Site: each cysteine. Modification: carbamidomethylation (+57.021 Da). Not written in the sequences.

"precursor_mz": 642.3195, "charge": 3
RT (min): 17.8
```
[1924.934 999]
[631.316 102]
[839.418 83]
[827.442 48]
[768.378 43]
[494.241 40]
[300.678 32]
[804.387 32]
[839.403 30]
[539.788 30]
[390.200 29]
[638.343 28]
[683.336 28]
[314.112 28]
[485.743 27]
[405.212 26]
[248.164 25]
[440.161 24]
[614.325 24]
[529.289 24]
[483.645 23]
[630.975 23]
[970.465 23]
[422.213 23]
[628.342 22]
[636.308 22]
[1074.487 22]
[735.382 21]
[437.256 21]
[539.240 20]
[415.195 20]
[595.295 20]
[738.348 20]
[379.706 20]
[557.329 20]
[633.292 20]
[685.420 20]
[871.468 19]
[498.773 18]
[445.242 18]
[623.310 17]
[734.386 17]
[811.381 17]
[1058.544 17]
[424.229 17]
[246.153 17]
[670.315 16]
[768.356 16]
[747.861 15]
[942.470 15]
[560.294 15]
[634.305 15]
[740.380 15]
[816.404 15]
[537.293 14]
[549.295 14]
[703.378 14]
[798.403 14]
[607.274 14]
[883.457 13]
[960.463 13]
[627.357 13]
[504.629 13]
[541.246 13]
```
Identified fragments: y6 (631.316), y7 (768.378), y8 (839.418), b5 (628.342), b7 (827.442), b8 2+ (494.241), b12 2+ (683.336), y4-NH3 (415.195), y10-NH3 2+ (541.246), y14-NH3 2+ (747.861), b7-H2O 2+ (405.212), precursor-H2O 3+ (636.308)
Interpretation: QRETLQACVAHAQEAGR (highly likely, 90%)
Formula: C77H129N29O27S
Error: +1.7 ppm
Matched intensity: 19%
Bond coverage: 7 of 16
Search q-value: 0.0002
Species: Caulobacter vibrioides
Precursor neutral mass: 1923.937 Da
Order not shown by the fragments: Q1-L5, Q6-A7, Q13-R17

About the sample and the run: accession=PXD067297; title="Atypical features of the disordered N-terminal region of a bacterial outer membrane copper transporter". Material from Caulobacter vibrioides NA1000 was analysed. Proteolysis: trypsin. The mass spectrometer was timsTOF Pro.